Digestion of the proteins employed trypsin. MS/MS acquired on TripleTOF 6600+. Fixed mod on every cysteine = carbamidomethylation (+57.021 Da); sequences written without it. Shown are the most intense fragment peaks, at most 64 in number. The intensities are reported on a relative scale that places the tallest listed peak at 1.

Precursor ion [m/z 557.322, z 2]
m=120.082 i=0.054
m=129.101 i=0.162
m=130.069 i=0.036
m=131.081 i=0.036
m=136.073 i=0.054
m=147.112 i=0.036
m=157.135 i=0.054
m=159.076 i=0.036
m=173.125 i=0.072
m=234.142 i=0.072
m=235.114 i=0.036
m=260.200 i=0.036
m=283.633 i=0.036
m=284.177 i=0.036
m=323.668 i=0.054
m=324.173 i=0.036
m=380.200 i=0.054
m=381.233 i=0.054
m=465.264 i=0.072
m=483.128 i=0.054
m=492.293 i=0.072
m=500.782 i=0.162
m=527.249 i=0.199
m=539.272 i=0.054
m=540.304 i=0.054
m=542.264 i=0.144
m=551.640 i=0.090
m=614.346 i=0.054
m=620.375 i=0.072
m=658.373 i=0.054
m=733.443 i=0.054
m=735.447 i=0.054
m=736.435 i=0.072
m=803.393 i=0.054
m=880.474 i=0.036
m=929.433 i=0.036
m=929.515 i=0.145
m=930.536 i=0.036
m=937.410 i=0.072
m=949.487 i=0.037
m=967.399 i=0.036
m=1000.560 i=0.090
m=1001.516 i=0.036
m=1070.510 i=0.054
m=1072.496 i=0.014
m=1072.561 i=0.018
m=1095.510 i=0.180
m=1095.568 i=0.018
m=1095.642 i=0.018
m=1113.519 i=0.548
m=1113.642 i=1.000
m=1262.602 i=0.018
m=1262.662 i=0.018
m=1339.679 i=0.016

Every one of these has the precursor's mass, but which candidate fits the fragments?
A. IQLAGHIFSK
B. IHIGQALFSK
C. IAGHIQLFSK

C. Series b and y, matched ions: 5 for A, 5 for B and 9 for C.

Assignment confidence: secure
Peak assignments: 1113.642 [prec], 129.101 [y1-H2O], 500.782 [y9^2], 929.515 [y8], 1000.560 [y9], 465.264 [y8^2], 234.142 [y2], 492.293 [b5], 120.082 [immonium F], 157.135 [a2], 733.443 [b7], 735.447 [y6], 147.112 [y1]